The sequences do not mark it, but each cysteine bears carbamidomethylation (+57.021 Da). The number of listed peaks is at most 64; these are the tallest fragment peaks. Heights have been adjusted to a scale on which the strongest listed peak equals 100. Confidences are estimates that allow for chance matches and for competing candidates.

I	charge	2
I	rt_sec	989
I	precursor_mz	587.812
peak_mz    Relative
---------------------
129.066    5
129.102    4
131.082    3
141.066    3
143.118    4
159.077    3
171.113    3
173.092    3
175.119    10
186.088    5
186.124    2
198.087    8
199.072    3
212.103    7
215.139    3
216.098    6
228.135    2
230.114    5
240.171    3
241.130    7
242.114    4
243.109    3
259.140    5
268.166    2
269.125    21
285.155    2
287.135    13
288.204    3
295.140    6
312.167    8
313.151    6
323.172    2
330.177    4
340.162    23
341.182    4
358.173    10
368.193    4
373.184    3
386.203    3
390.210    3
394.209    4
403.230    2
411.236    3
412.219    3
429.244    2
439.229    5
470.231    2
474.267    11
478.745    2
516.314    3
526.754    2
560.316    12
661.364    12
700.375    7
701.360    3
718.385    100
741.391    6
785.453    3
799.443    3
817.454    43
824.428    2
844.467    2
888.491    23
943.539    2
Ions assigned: 718.385 -> y7, 817.454 -> y8, 888.491 -> y9, 340.162 -> b5-H2O, 269.125 -> b4-H2O, 287.135 -> b4, 560.316 -> y5, 661.364 -> y6, 358.173 -> b5, 175.119 -> y1, 198.087 -> internal NT-H2O, 700.375 -> y7-H2O, 212.103 -> internal GTA-H2O, 216.098 -> internal NT, 186.088 -> b3, 439.229 -> b6-H2O, 259.140 -> y2-NH3, 129.066 -> b2, 230.114 -> internal GTA, 330.177 -> a5, 143.118 -> internal AV-CO, 173.092 -> internal TA, 799.443 -> y8-H2O, 373.184 -> y3-NH3, 701.360 -> y7-NH3, 171.113 -> internal AV, 386.203 -> internal TGLN, 390.210 -> y3, 141.066 -> internal GT-H2O, 159.077 -> internal GT, 131.082 -> internal GT-CO, 228.135 -> internal LN, 285.155 -> internal GLN
Best match: AGGTAVGTGLNTR
Assignment confidence: 99%
Modified residues: none
Calculated mass: 1173.6102 Da
Matched intensity: 76%
Cleavages seen: 9 of 12
Protein match: Fumarate hydratase, mitochondrial (FH, P07954)
Residues: 274-286
Residues the ladder does not order: A1-G2, G9-L10, N11-T12

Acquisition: Biological source: Homo sapiens. Recorded for this sample: clinical group: histologically normal; time: adult; material: monocytes; extract: basic reversed-phase peptide fractionation; method: basic reversed-phase fractionation, LTQ Orbitrap Elite; fraction: 23. MS/MS fragmentation: HCD.